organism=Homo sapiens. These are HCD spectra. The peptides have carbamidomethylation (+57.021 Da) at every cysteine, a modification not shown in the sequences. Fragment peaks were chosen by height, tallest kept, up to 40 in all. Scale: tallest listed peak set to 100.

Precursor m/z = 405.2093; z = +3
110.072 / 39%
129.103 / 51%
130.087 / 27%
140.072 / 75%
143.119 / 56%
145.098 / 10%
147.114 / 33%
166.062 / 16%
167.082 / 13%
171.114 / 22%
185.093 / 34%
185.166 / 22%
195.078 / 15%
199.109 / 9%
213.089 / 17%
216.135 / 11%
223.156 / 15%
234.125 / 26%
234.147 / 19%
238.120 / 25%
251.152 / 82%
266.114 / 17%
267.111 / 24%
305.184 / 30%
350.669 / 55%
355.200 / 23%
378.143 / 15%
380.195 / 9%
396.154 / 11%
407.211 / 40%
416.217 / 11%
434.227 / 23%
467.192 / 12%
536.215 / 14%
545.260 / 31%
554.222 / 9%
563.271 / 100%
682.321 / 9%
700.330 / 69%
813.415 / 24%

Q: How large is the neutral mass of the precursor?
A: The value is 1212.606 Da, the product of (m/z − 1.00728) and 3.

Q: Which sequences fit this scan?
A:
  ETAVLHEEASK	0.99

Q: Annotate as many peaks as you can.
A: 110.072 immonium H, 129.103 y1-H2O, 130.087 y1-NH3, 143.119 internal-AV-CO, 147.114 y1, 171.114 internal-AV, 213.089 b2-H2O, 216.135 y2-H2O, 223.156 internal-LH-CO, 234.147 y2, 251.152 internal-LH, 267.111 internal-HE, 305.184 y3, 350.669 y6(2+), 378.143 internal-HEE-H2O, 380.195 internal-LHE, 396.154 internal-HEE, 407.211 y7(2+), 416.217 y4-H2O, 434.227 y4, 467.192 internal-HEEA, 545.260 y5-H2O, 563.271 y5, 682.321 y6-H2O, 700.330 y6, 813.415 y7

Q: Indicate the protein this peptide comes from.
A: Coiled-coil domain-containing protein 107 (CCDC107, Q8WV48), residues 90 to 100.

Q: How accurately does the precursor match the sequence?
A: Calculated m/z 405.2068 implies an error of +6.1 ppm.

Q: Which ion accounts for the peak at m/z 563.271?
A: m/z 563.271 represents y5, namely the last 5 residues (EEASK), charge 1+.

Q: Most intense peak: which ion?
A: At m/z 563.271 the ion is y5, which denotes the last 5 residues (EEASK), charge 1+.